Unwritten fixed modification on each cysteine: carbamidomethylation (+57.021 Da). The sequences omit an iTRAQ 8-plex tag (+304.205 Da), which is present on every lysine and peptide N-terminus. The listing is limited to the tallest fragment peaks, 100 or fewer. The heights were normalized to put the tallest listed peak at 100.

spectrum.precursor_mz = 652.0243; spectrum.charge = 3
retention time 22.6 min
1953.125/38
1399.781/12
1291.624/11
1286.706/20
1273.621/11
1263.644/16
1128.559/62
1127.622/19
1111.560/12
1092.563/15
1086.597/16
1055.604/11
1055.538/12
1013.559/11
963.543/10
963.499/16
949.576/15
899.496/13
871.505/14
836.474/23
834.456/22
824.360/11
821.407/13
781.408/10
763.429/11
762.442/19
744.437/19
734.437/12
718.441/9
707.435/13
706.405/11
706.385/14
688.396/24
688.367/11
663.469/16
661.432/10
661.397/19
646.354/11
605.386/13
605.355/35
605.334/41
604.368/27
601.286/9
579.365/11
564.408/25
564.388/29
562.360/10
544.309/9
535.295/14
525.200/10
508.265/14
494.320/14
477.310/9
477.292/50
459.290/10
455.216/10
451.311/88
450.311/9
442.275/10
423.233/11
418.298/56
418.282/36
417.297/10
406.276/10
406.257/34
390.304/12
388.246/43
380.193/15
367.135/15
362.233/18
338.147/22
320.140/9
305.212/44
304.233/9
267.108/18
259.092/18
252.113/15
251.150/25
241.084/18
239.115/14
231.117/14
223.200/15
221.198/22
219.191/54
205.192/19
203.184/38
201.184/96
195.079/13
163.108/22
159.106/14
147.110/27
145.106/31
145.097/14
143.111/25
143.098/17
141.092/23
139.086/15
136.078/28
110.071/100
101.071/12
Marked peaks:
y1 +K	451.311
y2 +L	564.408
y3 +V	663.469
y6 +NDY	1055.604
b1 +I	418.298
b2 +W	604.368
b3 +G	661.397
b4 +T	762.442
b5 +H	899.496
b6 +N	1013.559
b7 +D	1128.559
b8 +Y	1291.624
b4-H2O	744.437
b7-NH3	1111.560
b8-H2O	1273.621
a1	390.304
a5	871.505
a8	1263.644
precursor-NH3 3+	646.354
HND internal	367.135
Imm-H	110.071
Imm-Y	136.078
tag ion	305.212
Top candidate: IWGTHNDYVLK [secure]
Modified residues: only the fixed ones | Monoisotopic mass: 1953.0934 Da | Precursor mass error: -21.6 ppm | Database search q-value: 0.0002 | Order not fixed by the main ion series: none

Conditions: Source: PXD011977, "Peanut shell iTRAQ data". The sample under study is from Arachis hypogaea. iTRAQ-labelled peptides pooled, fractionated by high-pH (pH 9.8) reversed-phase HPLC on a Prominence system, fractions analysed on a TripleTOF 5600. The sample: run type: fraction series; material: shell; extract: high-pH reversed-phase peptide fraction; itraq channels: mixed treatment conditions. The peptides come from proteins digested with trypsin. Run on TripleTOF 5600.